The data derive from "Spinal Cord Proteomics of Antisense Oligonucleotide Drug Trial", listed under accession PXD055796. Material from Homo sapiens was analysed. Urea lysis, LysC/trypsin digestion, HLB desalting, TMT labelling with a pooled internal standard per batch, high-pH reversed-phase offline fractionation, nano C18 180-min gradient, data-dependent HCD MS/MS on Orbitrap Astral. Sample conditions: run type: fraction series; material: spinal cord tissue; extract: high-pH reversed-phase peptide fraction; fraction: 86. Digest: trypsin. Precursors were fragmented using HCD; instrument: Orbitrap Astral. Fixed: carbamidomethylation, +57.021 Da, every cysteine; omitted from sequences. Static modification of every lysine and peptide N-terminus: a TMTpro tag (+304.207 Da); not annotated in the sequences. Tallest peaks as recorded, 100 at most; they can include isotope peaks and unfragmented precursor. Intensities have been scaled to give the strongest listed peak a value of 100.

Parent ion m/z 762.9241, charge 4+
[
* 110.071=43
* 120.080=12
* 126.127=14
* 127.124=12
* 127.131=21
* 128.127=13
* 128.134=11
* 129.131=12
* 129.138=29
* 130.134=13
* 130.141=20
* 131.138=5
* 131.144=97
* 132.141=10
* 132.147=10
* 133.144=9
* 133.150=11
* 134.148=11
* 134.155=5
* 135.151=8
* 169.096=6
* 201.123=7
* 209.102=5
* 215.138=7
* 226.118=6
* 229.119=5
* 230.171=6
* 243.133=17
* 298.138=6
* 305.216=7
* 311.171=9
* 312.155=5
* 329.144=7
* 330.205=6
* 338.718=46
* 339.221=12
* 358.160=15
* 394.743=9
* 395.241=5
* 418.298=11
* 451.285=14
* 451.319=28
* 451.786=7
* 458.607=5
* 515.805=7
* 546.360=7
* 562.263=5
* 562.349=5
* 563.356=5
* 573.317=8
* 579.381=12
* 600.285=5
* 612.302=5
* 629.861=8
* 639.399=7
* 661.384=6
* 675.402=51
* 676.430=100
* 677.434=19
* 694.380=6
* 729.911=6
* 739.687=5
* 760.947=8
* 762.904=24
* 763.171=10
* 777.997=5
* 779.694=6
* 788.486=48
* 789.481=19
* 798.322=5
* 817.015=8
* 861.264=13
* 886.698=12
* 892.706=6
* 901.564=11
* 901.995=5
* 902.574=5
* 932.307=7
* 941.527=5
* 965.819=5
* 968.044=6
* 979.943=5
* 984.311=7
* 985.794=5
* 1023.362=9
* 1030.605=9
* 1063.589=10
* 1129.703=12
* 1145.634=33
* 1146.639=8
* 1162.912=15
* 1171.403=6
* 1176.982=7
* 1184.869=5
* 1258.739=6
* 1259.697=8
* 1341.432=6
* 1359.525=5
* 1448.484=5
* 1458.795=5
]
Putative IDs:
1. IQEIIEDLEAQVTLECAIPQK (prob. 99%)
Formula: C122[13C]14H228N28[15N]4O43S
Mass error: -1.2 ppm
Explained intensity: 64%
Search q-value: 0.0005
Protein: Vigilin (HDLBP, Q00341)
Order taken from the database: E9-A10, Q11-I18
Peak labels: reporter ion at 126.13 | reporter ion at 127.12 | reporter ion at 127.13 | reporter ion at 128.13 | reporter ion at 128.13 | reporter ion at 129.13 | reporter ion at 129.14 | reporter ion at 130.13 | reporter ion at 130.14 | reporter ion at 131.14 | reporter ion at 131.14 | reporter ion at 132.14 | reporter ion at 132.15 | reporter ion at 133.14 | reporter ion at 133.15 | reporter ion at 134.15 | reporter ion at 134.16 | reporter ion at 135.15 | int VT at 201.12 | int TL at 215.14 | int PQ at 226.12 | int DL at 229.12 | int EI at 243.13 | intact tag at 305.22 | int EAQ at 329.14 | y3-NH3²⁺ at 330.21 | y3²⁺ at 338.72 | y3²⁺+i at 339.22 | int IED at 358.16 | b1 at 418.30 | y1 at 451.32 | b2 at 546.36 | y2-NH3 at 562.35 | y2 at 579.38 | b3 at 675.40 | y3 at 676.43 | y3+i at 677.43 | b4 at 788.49 | b5 at 901.56 | b5+i at 902.57 | b6 at 1030.61 | b7 at 1145.63 | b7+i at 1146.64 | b8 at 1258.74 | b10 at 1458.80